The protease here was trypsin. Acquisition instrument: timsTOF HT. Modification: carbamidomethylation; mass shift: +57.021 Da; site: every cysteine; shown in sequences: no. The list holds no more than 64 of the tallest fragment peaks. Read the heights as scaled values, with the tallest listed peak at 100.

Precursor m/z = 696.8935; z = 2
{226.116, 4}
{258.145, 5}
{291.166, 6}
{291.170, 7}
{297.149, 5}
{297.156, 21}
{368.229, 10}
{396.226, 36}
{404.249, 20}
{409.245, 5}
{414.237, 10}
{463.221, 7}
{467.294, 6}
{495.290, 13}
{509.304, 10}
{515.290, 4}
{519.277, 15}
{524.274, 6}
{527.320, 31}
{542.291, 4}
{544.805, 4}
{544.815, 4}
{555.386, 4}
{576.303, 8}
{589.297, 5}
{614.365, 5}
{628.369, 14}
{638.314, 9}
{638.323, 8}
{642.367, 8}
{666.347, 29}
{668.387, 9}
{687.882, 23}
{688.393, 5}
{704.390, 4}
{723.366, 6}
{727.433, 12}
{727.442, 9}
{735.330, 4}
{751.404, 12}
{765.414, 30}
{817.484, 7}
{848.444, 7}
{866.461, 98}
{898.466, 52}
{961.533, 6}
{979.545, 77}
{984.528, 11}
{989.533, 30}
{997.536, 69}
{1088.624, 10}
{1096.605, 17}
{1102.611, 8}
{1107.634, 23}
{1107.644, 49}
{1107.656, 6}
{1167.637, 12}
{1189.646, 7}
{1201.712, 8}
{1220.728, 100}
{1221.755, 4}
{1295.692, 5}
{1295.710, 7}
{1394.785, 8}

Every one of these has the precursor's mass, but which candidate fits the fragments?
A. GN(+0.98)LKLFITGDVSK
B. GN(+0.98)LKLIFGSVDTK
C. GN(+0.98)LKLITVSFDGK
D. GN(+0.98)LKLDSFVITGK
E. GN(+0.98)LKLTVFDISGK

GN(+0.98)LKLTVFDISGK, candidate E. b and y ion matches: 7 for A, 7 for B, 8 for C, 9 for D and 17 for E.

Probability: 95%
Peak annotations:
* 291.166 = y3
* 404.249 = y4
* 519.277 = y5
* 666.347 = y6
* 765.414 = y7
* 866.461 = y8
* 979.545 = y9
* 1107.644 = y10
* 1220.728 = y11
* 668.387 = y12 2+
* 414.237 = b4
* 527.320 = b5
* 628.369 = b6
* 727.433 = b7
* 989.533 = b9
* 1102.611 = b10
* 1189.646 = b11
* 848.444 = y8-H2O
* 961.533 = y9-H2O
* 396.226 = b4-H2O
* 509.304 = b5-H2O
* 258.145 = a3
* 687.882 = parent-H2O 2+
* 463.221 = int. TVFD